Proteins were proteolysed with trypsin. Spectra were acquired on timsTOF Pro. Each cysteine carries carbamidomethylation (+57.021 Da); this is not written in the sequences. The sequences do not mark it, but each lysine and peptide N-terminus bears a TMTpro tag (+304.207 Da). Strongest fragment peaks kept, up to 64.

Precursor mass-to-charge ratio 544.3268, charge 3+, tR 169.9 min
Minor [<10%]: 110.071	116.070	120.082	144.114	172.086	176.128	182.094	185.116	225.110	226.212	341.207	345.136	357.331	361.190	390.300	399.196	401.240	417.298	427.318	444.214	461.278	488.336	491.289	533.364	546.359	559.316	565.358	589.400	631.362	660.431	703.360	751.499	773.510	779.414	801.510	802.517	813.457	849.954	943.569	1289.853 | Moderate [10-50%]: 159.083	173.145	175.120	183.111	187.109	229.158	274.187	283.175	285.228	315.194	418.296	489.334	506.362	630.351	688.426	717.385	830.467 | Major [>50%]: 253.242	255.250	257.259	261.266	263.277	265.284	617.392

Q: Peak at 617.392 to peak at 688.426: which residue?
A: The gap amounts to 71.034; the matching residue is alanine (A) at residue mass 71.037.

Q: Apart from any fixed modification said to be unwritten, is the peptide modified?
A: None.

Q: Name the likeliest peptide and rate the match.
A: LAQALLSAVADVR (highly likely, 90%)

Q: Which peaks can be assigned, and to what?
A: 617.392 [b3], 418.296 [b1], 688.426 [b4], 489.334 [b2], 717.385 [y7], 175.120 [y1], 830.467 [y8], 274.187 [y2], 630.351 [y6], 660.431 [a4], 589.400 [a3], 559.316 [y5], 801.510 [b5], 390.300 [a1]

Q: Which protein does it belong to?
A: Mannosyltransferase (Pigb, A0A9J7FTZ9), residues 134 to 146.

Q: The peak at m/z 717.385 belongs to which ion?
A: Ion y7 is the peak at m/z 717.385: the last 7 residues (SAVADVR), charge 1+.

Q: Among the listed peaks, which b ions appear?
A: b1, b2, b3, b4 and b5.

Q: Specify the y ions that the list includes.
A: y1, y2, y5, y6, y7 and y8.